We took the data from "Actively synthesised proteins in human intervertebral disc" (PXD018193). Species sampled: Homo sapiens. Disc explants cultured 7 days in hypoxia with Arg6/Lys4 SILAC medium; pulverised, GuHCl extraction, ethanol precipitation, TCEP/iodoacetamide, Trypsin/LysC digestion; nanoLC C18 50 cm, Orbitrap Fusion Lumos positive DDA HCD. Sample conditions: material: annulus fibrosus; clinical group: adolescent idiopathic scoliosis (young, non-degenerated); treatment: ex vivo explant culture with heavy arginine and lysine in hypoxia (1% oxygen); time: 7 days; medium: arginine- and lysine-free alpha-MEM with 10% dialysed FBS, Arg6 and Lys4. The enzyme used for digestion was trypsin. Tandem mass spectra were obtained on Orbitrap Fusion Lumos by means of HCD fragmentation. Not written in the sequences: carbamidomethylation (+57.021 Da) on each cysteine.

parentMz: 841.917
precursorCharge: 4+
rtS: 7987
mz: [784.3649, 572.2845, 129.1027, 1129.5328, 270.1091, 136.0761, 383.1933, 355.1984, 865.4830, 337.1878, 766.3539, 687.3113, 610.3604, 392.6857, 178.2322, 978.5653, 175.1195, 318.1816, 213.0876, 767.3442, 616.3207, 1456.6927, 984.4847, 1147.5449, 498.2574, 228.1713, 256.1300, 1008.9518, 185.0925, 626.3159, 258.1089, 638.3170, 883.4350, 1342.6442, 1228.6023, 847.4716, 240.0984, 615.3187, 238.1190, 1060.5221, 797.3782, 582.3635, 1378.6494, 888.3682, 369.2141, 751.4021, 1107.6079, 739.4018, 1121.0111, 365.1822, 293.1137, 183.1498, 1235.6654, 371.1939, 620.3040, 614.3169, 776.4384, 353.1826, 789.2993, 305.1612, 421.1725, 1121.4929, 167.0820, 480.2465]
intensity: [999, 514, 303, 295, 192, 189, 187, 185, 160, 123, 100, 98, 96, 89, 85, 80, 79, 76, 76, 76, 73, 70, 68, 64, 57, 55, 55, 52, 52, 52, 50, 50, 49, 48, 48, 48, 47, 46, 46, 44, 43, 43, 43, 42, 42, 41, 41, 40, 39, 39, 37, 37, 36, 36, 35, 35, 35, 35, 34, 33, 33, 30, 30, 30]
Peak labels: none made
Interpretation: no peptide assigned